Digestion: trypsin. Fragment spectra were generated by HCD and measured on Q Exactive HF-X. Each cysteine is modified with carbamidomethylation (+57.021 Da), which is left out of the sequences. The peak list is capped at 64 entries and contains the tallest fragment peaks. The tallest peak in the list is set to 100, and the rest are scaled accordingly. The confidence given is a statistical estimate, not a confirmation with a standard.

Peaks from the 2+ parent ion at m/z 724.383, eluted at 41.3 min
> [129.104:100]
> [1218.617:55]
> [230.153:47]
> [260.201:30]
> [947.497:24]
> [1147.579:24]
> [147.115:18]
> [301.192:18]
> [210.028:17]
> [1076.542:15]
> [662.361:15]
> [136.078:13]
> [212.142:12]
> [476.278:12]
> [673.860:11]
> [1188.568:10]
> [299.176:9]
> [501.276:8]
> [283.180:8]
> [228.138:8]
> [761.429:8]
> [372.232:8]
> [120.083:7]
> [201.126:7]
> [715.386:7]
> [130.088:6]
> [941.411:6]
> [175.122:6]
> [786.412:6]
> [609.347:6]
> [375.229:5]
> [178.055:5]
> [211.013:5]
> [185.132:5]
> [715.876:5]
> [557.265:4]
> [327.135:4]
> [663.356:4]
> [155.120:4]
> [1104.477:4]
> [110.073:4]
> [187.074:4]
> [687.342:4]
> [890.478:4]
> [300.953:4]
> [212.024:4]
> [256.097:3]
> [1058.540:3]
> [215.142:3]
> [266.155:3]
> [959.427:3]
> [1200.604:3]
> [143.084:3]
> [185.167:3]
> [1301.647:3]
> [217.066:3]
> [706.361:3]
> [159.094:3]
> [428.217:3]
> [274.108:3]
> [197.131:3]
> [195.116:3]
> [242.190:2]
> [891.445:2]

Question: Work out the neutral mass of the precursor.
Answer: 1446.751 Da, calculated as (m/z − 1.00728) × 2.

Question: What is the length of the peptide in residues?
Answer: 13 residues long.

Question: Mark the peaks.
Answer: 147.12 y1 | 260.20 y2 | 375.23 y3 | 476.28 y4 | 662.36 y5 | 761.43 y6 | 890.48 y7 | 947.50 y8 | 1076.54 y9 | 1147.58 y10 | 1218.62 y11 | 673.86 y12²⁺ | 230.15 b2 | 301.19 b3 | 372.23 b4 | 501.28 b5 | 687.34 b7 | 786.41 b8 | 1188.57 b11 | 1301.65 b12 | 129.10 y1-H2O | 130.09 y1-NH3 | 242.19 y2-H2O | 1058.54 y9-H2O | 1200.60 y11-H2O | 212.14 b2-H2O | 283.18 b3-H2O | 715.39 parent-H2O²⁺ | 715.88 parent-NH3²⁺ | 143.08 internal AA | 187.07 internal EG | 159.09 imm W

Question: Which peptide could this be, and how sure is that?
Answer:
  TKAAEGEVWTDLK [confident, 99%]

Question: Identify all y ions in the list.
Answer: y1, y2, y3, y4, y5, y6, y7, y8, y9, y10, y11 and y12.

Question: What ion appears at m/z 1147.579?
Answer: That's y10 at m/z 1147.579, in other words the last 10 residues (AEGEVWTDLK), charge 1+.